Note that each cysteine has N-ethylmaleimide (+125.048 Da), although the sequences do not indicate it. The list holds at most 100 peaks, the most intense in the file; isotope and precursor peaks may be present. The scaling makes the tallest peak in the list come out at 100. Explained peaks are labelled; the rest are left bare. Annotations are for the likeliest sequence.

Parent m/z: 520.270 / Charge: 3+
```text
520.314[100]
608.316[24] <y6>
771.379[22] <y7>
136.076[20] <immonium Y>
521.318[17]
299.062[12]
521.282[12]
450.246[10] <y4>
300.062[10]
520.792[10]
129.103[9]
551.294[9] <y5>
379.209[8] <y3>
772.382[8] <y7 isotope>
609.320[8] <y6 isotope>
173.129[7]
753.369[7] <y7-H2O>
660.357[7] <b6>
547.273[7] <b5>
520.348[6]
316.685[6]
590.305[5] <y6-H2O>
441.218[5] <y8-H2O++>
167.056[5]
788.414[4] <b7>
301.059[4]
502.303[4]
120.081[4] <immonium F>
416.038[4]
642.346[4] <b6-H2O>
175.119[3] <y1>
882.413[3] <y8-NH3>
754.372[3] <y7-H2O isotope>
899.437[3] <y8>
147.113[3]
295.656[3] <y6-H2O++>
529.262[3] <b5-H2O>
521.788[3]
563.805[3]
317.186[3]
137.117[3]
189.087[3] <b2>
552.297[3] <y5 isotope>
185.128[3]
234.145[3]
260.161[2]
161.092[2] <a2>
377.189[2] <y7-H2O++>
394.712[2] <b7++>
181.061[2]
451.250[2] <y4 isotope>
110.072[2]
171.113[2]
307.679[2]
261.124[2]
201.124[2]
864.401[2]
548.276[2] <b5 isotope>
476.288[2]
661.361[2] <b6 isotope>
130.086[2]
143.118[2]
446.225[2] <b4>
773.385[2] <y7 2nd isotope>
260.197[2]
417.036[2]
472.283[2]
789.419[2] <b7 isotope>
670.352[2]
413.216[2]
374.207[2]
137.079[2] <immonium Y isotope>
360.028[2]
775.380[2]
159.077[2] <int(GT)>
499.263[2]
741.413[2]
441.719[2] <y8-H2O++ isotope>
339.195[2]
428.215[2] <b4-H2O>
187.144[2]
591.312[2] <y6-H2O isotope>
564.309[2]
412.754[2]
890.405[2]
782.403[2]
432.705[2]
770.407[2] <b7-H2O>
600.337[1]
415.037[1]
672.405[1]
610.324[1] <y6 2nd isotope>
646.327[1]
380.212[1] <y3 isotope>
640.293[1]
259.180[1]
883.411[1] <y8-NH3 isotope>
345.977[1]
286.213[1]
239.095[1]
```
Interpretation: TSKETIQYGTAGFR (confidence 0.99)
Mods: none
Formula: C68H107N19O23
Bonds covered: 10 of 13
Taxon: Drosophila melanogaster
Neutral mass: 1557.788 Da

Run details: The sample derives from Drosophila melanogaster. Protein cleavage by trypsin. Instrument = Q Exactive Plus; fragmentation = HCD.